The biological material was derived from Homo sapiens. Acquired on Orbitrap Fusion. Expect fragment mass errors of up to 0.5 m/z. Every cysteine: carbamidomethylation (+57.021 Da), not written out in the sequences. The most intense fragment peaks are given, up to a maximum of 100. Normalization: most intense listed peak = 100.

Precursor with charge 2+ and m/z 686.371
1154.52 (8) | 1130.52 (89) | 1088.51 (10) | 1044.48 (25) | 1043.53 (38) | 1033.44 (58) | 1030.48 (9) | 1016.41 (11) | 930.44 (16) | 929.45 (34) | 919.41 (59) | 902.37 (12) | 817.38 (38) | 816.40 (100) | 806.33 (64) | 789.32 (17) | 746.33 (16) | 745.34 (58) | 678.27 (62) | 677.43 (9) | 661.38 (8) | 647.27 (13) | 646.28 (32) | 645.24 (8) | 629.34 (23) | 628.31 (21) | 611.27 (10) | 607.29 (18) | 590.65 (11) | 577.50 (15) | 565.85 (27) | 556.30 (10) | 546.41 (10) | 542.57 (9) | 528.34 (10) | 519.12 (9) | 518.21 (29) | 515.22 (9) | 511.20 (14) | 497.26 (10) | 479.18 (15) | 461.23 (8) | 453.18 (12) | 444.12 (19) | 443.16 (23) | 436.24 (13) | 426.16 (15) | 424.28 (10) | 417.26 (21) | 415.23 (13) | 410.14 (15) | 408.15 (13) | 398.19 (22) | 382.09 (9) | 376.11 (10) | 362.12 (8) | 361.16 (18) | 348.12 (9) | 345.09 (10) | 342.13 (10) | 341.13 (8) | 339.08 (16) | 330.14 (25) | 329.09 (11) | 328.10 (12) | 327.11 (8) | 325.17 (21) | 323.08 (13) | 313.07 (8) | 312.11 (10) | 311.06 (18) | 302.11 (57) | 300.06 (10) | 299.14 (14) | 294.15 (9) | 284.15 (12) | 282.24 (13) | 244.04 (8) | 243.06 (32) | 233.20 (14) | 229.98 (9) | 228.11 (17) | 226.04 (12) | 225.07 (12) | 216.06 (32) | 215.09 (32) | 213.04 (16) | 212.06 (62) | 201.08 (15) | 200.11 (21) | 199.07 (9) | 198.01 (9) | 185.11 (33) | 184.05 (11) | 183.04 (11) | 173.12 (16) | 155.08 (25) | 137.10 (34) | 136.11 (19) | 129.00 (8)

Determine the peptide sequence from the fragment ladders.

Given a precursor m/z of 686.371 and a charge of 2+, the neutral mass equals 1370.727 Da.

Reading the y ions from the C-terminus, with water plus a proton (19.018) as the start:
y? 155.08: +136.06 = residues not identified by this step
y? 302.11: +147.03 = F
y? 417.26: +115.15 = D
y? 518.21: +100.95 = T
y? 646.28: +128.07 = K/Q
y? 745.34: +99.06 = V
y? 816.40: +71.06 = A
y? 929.45: +113.05 = L/I
y? 1043.53: +114.08 = N
Last y ion to MH+: 328.20 = residues not identified by this step

b series, reading in from the N-terminus, initial value a proton (1.007):
b2 201.08: +200.07 = perhaps A + E, or L/I + S, or T + V (order unknown)
b3 329.09: +128.01 = K/Q
b4 443.16: +114.07 = N
b5 556.30: +113.14 = L/I

Result: [gap 200.07](K/Q)NLAV(K/Q)TDF[gap 136.06], incomplete where a mass is shown. Any L could be I.

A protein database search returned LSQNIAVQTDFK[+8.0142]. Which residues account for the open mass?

200.07 = LS (calculated 200.116)
136.06 = K[+8.0142] (calculated 136.109)
Peptide mass: 1370.729 Da (calculated).

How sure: 99%
Fragment matches: 137.10 is y(1)-H2O, 155.08 is y(1), 173.12 is a(2), 183.04 is b(2)-H2O, 201.08 is b(2), 284.15 is y(2)-H2O, 302.11 is y(2), 311.06 is b(3)-H2O, 329.09 is b(3), 415.23 is a(4), 417.26 is y(3), 426.16 is b(4)-NH3, 443.16 is b(4), 518.21 is y(4), 519.12 is y(4) M+1, 528.34 is a(5), 556.30 is b(5), 628.31 is y(5)-H2O, 646.28 is y(5), 647.27 is y(5) M+1, 677.43 is parent-H2O++, 678.27 is parent-NH3++, 745.34 is y(6), 746.33 is y(6) M+1, 816.40 is y(7), 817.38 is y(7) M+1, 929.45 is y(8), 930.44 is y(8) M+1, 1043.53 is y(9), 1044.48 is y(9) M+1, 1154.52 is y(10)-NH3